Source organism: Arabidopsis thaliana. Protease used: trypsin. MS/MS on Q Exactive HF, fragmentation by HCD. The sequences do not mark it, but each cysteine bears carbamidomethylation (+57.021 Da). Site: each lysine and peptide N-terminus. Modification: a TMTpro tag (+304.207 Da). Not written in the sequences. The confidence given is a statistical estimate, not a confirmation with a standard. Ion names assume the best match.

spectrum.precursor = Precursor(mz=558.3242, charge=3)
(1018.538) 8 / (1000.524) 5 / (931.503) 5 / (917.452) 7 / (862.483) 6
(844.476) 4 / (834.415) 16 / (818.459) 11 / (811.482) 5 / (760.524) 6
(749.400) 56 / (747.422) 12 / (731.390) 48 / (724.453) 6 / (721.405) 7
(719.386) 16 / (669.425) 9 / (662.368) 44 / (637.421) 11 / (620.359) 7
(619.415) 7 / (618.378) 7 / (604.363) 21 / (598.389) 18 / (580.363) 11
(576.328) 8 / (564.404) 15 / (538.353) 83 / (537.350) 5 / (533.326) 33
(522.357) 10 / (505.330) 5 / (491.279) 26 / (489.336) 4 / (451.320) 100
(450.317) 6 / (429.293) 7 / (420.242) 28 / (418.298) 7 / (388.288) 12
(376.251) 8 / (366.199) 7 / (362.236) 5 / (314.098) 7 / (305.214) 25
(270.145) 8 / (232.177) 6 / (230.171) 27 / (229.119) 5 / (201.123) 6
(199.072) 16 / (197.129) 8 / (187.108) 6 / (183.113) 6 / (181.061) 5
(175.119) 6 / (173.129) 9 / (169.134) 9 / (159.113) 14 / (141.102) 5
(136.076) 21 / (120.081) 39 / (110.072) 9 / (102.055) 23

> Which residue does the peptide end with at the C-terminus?
Lysine (K).

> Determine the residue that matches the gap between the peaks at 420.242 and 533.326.
Delta = 113.084; match: leucine or isoleucine (L/I) (residue mass 113.084).

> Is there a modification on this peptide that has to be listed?
Negative.

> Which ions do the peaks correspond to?
451.32 y1 +K
538.35 y2 +S
637.42 y3 +V
724.45 y4 +S
811.48 y5 +S
420.24 b1 +D
533.33 b2 +I
662.37 b3 +E
749.40 b4 +S
862.48 b5 +L
619.42 y3-H2O
731.39 b4-H2O
844.48 b5-H2O
931.50 b6-H2O
1018.54 b7-H2O
505.33 a2
721.41 a4
159.11 internal SV-CO
173.13 internal SL-CO
183.11 internal SL-H2O
187.11 internal SV
201.12 internal SL
102.06 E immonium
305.21 intact tag

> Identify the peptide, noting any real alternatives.
DIESLSSVSK
Reliability: confident
Further peaks fit a co-eluting peptide: GELDDTAAFK/3 at m/z 558.98, with b2 491.28, y2 598.39, b3 604.36, y3 669.43, b4 719.39, b5 834.42